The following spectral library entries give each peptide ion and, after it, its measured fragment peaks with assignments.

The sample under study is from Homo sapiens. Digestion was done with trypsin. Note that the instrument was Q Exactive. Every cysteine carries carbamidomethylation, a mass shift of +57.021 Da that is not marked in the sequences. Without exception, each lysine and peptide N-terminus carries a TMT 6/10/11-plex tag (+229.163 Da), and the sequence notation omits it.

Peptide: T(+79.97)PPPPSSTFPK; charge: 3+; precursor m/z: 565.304
120.080 42 imm F
125.071 3
175.156 5
176.159 9
188.159 4
191.635 13
195.112 4 int PP
205.633 4
207.112 3
221.127 3
230.169 32 whole tag
235.107 8
237.167 14 y2(2+)
240.162 7
248.180 4
254.160 5
264.133 3 int PPS-18
282.144 4 int PPS
288.648 4
289.150 69
303.147 18
313.206 20
315.202 3
337.676 6
351.674 6
366.269 10
376.274 39 y1
410.259 15 b2-98
411.183 24 b1
434.202 3
472.324 4
473.327 100 y2
476.248 3 int PPPPS
507.312 7 b3-98
508.235 22 b2
525.352 3
545.269 3
605.288 33 b3
620.395 6 y3
646.317 4
Confidence: confident

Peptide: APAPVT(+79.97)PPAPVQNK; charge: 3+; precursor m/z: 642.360
110.071 18
141.102 12 int PA-28
153.102 9
169.097 16 int PA
169.133 27 int PV-28
176.159 7
181.097 7
188.159 6
195.112 7 int PP
197.128 11 int PV
230.170 73 whole tag
248.180 9
252.170 9
266.149 9 int PAP
273.211 8 a1
278.149 9
280.165 21
301.206 27 b1
324.118 8
349.222 10
376.275 29 y1
398.259 8 b2
409.259 58
423.256 8
441.301 14 a3
469.296 100 b3
473.328 8
490.317 27 y2
540.321 6 y8(2+)
601.348 12 y3-17
618.376 35 y3
637.421 13 a5
665.416 14 b5
717.443 10 y4
721.441 7
748.453 40 b6-98
783.379 6
814.495 39 y5
885.531 5 y6
982.586 11 y7
Confidence: confident